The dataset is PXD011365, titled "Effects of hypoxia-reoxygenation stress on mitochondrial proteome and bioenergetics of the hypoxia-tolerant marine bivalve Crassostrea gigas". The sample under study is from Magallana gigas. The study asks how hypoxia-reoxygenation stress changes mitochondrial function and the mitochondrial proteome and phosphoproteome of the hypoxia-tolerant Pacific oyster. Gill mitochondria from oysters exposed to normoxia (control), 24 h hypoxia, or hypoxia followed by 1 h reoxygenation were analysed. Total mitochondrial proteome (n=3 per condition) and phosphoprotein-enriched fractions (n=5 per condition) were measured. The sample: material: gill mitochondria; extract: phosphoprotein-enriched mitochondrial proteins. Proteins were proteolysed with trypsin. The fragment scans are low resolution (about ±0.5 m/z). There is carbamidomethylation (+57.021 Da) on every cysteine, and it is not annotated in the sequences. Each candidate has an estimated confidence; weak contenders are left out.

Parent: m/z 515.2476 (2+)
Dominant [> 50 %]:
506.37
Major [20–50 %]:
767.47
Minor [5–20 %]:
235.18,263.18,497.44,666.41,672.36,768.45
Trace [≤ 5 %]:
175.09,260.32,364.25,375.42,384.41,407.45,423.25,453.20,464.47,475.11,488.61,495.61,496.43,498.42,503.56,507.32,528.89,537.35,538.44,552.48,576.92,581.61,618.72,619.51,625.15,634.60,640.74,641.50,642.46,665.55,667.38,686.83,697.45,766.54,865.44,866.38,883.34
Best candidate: DFTENYLK
Estimated probability: 99%
Molecular formula: C47H68N10O16
Intensity explained: 70%
Bond coverage: 4 of 7
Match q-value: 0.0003
Peak identities:
a2	235.18
b2	263.18
prec-H2O++	506.37
y4	537.35
y4 M+1	538.44
y5	666.41
y5 M+1	667.38
y6	767.47
y6 M+1	768.45
b7	883.34